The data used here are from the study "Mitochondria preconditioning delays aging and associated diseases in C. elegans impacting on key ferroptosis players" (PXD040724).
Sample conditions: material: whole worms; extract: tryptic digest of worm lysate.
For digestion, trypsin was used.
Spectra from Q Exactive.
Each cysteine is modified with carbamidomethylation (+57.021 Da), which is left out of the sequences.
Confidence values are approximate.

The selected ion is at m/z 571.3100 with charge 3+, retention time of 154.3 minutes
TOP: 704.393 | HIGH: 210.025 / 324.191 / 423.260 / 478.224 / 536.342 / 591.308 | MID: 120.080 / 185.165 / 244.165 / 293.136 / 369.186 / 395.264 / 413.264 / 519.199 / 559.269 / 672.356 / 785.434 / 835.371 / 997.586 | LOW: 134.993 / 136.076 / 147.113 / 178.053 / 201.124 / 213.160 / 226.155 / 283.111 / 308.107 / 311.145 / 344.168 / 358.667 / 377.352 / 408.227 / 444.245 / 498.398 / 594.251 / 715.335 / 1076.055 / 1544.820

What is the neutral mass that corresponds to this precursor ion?
Taking the proton mass 1.00728 off the m/z and then multiplying by 3 gives 1710.908 Da.

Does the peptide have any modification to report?
No.

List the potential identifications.
FCPNPVLVIIDAEPK (99%)

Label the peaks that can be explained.
Imm-F = 120.080, y1+ = 147.113, y2-H2O+ = 226.155, y2+ = 244.165, b2+ = 308.107, y4+ = 444.245, b4+ = 519.199, y5+ = 559.269, y6+ = 672.356, b6+ = 715.335, y7+ = 785.434, y9+ = 997.586